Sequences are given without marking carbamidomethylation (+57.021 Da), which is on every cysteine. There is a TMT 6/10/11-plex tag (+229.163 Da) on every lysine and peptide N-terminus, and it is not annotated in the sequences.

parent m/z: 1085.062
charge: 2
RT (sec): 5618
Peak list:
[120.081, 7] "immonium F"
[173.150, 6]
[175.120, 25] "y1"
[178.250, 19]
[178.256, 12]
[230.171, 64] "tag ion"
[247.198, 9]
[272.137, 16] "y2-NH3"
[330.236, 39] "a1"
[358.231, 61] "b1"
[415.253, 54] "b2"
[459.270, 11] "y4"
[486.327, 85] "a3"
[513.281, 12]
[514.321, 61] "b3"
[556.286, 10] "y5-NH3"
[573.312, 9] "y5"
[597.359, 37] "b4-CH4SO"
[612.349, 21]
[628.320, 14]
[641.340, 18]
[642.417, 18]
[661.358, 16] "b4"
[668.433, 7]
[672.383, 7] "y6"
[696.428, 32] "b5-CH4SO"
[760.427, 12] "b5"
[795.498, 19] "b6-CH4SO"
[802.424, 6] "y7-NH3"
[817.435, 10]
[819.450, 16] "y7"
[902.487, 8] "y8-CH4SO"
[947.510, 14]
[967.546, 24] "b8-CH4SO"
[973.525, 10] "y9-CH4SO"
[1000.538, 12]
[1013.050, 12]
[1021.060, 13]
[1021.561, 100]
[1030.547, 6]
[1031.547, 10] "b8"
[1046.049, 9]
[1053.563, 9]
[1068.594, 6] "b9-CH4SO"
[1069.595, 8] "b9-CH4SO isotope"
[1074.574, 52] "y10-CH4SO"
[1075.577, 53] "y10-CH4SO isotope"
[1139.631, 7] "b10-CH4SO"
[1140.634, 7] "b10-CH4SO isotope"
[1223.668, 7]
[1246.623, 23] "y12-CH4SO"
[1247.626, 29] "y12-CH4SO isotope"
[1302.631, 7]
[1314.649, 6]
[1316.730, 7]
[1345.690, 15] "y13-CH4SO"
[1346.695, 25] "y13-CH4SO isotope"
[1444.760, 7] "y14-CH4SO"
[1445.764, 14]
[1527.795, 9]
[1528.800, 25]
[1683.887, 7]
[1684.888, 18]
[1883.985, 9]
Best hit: QGVM[+15.9949]VVGDTAM[+15.9949]FVNGLNR, very strong, 99%
Modified residues: oxidation on M4 and oxidation on M11; Elemental formula: C89[13C]4H154N25[15N]O29S2; Theoretical neutral mass: 2168.0921 Da; Bonds covered: 11 of 17; From protein: Electron-transferring-flavoprotein dehydrogenase (Dhaf_2774, B8FX79); Protein positions: 295-312; Taxon: Desulfitobacterium hafniense; Observed mass: 2168.109 Da; Residues whose order the peaks leave open: V6-D8, T9-M11, G15-N17

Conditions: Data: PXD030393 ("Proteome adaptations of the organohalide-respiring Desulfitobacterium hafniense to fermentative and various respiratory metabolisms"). The sample under study is from Desulfitobacterium hafniense DCB-2. The sample: strain: DCB-2; material: cells; extract: OFF-Gel peptide fraction; fraction: 07. The proteins underwent trypsin digestion. The measurements used Orbitrap Fusion Lumos as the mass spectrometer and HCD for fragmentation.